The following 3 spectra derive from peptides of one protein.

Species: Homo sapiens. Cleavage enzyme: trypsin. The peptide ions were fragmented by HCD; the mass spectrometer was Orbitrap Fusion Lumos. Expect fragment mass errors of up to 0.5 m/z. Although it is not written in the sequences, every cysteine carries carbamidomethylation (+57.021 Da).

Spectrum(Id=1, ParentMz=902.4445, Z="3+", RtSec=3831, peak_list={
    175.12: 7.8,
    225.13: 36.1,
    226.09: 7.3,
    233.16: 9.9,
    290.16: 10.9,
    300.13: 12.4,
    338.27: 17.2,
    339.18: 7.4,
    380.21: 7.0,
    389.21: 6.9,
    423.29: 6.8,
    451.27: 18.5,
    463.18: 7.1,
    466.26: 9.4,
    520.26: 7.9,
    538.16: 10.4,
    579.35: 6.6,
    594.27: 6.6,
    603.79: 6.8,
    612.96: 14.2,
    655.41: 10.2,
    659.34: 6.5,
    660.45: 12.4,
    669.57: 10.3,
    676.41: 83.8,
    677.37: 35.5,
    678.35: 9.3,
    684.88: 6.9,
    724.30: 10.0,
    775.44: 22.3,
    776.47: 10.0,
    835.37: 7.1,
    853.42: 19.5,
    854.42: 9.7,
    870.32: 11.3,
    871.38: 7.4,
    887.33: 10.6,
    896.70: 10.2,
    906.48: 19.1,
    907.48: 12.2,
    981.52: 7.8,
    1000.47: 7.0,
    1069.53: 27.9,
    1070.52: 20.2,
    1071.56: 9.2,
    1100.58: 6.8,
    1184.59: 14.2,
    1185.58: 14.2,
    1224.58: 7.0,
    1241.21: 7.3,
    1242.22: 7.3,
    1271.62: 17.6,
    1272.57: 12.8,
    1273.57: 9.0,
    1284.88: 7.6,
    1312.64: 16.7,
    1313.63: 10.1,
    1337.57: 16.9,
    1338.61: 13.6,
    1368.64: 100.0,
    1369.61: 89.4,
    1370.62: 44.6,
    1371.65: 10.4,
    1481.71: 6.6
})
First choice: HSLLSGEEKENLPSDYMVPIFSGR [0.99]
Peaks accounted for: y1 175.12, y4 466.26, y5 579.35, y5++ 290.16, y6 676.41, y7 775.44, y8 906.48, y9 1069.53, y10 1184.59, y11 1271.62, y12 1368.64, y12++ 684.88, y13 1481.71, y22++ 1241.21, y23++ 1284.88, b2 225.13, b3 338.27, b4 451.27, b5 538.16, b7 724.30, b8 853.42, b9 981.52, b11 1224.58, b11++ 612.96, b12 1337.57, b12++ 669.57, y6-NH3 659.34, b5-H2O 520.26, b8-H2O 835.37, b12-H2O++ 660.45, a4 423.29, parent-H2O+++ 896.70, y6 M+1 677.37, y7 M+1 776.47, b8 M+1 854.42, y8 M+1 907.48, y9 M+1 1070.52, y11 M+1 1272.57, b12 M+1 1338.61, y12 M+1 1369.61

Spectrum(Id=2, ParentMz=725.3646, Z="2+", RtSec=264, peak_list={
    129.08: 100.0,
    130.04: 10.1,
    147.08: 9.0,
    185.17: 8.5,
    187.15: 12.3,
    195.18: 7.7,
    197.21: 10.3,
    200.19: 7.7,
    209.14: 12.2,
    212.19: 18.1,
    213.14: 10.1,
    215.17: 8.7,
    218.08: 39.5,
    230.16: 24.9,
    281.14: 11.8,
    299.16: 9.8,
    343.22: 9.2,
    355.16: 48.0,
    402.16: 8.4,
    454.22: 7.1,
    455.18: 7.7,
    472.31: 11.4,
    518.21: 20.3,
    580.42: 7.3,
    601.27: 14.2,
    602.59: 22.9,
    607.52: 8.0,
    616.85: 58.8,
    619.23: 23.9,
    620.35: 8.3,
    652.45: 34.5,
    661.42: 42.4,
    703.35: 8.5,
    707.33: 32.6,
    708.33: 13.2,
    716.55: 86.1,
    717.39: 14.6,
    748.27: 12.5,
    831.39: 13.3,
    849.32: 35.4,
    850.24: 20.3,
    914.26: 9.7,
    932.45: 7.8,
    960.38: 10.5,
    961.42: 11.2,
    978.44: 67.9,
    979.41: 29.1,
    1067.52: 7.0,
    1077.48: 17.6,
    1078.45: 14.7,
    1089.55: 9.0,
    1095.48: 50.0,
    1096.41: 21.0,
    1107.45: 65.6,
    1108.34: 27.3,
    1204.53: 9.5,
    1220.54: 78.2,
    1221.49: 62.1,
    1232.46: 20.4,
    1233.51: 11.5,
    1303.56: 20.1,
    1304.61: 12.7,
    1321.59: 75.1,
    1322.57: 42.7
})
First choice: KTLEETETYHAK [0.99]
Peaks accounted for: y1 147.08, y2 218.08, y3 355.16, y4 518.21, y5 619.23, y6 748.27, y7 849.32, y8 978.44, y9 1107.45, y10 1220.54, y11 1321.59, y11++ 661.42, b2 230.16, b3 343.22, b4 472.31, b5 601.27, b7 831.39, b8 932.45, b9 1095.48, b10 1232.46, b10++ 616.85, b11 1303.56, y1-H2O 129.08, y2-H2O 200.19, y8-H2O 960.38, y8-NH3 961.42, b2-H2O 212.19, b4-H2O 454.22, b4-NH3 455.18, b9-H2O 1077.48, a9 1067.52, a10 1204.53, b11++ or y11-H2O++ 652.45, parent-H2O++ 716.55, y5 M+1 620.35, y7 M+1 850.24, y8 M+1 979.41, b9 M+1 1096.41, y9 M+1 1108.34, y10 M+1 1221.49, b10 M+1 1233.51, b11 M+1 1304.61, y11 M+1 1322.57

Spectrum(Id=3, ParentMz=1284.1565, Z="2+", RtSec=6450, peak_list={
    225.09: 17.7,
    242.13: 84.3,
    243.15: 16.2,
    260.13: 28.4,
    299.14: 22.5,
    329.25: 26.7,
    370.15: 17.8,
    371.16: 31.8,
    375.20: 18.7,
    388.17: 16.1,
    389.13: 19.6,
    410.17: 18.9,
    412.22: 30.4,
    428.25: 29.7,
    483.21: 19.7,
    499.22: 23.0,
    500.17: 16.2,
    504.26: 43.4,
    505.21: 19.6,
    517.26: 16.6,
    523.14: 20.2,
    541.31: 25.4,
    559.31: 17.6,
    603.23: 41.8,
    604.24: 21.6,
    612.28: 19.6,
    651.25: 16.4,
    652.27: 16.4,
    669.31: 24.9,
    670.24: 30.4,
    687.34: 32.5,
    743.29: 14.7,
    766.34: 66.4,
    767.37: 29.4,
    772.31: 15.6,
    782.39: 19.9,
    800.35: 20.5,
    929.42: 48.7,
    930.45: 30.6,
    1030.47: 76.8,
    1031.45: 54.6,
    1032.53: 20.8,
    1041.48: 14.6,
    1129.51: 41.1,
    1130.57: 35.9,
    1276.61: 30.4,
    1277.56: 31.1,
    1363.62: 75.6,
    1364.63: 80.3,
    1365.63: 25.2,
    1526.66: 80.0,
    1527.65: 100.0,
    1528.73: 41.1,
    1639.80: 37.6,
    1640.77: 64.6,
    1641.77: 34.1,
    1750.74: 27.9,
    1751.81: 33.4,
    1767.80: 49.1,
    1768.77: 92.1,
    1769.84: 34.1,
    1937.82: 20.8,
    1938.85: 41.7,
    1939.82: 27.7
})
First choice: IQSTAEGIQLYSFVTYYVEDLK [0.90]
Peaks accounted for: y2 260.13, y3 375.20, y4 504.26, y5 603.23, y6 766.34, y7 929.42, y8 1030.47, y9 1129.51, y10 1276.61, y11 1363.62, y12 1526.66, y13 1639.80, y14 1767.80, y16 1937.82, b2 242.13, b3 329.25, b7 687.34, b8 800.35, b10 1041.48, y14-NH3 1750.74, b2-NH3 225.09, b4-H2O 412.22, b5-H2O 483.21, b6-H2O 612.28, b7-H2O 669.31, b7-NH3 670.24, b8-H2O 782.39, a8 772.31, y4 M+1 505.21, y5 M+1 604.24, y6 M+1 767.37, y7 M+1 930.45, y8 M+1 1031.45, y9 M+1 1130.57, y11 M+1 1364.63, y14-NH3 M+1 1751.81

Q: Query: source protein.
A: Myomesin-1 (MYOM1, P52179).